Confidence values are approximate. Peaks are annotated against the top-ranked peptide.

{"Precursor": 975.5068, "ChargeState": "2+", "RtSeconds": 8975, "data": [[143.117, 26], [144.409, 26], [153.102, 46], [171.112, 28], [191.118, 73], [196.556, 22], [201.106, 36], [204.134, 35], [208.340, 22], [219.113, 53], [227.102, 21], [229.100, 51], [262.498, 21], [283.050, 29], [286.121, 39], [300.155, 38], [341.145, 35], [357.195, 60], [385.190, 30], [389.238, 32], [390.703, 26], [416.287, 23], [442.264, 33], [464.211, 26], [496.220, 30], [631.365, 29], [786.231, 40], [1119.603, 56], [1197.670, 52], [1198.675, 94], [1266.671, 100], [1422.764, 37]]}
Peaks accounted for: 143.12 = a2; 153.10 = b2-H2O; 171.11 = b2; 204.13 = y2; 286.12 = internal-PMG; 300.16 = b3; 385.19 = internal-PMGV; 416.29 = y4; 1119.60 = y10; 1266.67 = y11; 1422.76 = y13
Suggested sequence: VAEPMGVFAEDIFQLVGK
Confidence in the match: 90%
Formula: C90H140N20O26S
Monoisotopic mass: 1948.9968 Da
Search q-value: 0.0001
Protein's organism: Sparus aurata
Residues the ladder does not order: V1-A2, P4-M5, G6-V7, A9-Q14, L15-V16, G17-K18

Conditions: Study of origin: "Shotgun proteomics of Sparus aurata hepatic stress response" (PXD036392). In terms of species, the sample is from Sparus aurata. Experimental condition: material: liver; trial: net handling; time: 45 days. Proteins were cut into peptides with trypsin. The instrument was Q Exactive.